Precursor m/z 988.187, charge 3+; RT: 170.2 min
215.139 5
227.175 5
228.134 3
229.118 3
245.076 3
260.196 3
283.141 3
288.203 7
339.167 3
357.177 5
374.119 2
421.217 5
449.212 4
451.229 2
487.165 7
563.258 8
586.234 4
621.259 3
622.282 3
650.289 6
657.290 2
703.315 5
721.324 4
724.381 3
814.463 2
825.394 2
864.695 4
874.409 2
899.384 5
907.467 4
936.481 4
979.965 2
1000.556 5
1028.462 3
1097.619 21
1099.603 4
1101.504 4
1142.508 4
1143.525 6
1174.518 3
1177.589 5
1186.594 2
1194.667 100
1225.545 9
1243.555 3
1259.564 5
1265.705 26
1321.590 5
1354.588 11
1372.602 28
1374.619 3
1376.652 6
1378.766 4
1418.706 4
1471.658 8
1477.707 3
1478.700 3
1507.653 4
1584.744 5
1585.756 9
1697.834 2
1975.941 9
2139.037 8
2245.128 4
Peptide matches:
- LLSEAHFDDNTEVLIAPPSVFLHEIR (99%)
Elemental formula: C135H208N34O41 | Intensity explained: 59% | Bonds covered: 13 of 25 | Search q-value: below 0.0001
Labelled peaks:
227.175,b2
229.118,internal-EV
288.203,y2
622.282,b11++
814.463,y6
1000.556,y8
1028.462,b9
1097.619,y9
1142.508,b10
1194.667,y10
1225.545,b11-H2O
1243.555,b11
1265.705,y11
1354.588,b12-H2O
1372.602,b12
1378.766,y12
1471.658,b13
1584.744,b14
1585.756,b14 M+1
1697.834,b15

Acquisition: The sample comes from Schistosoma mansoni. The proteins had been digested by trypsin.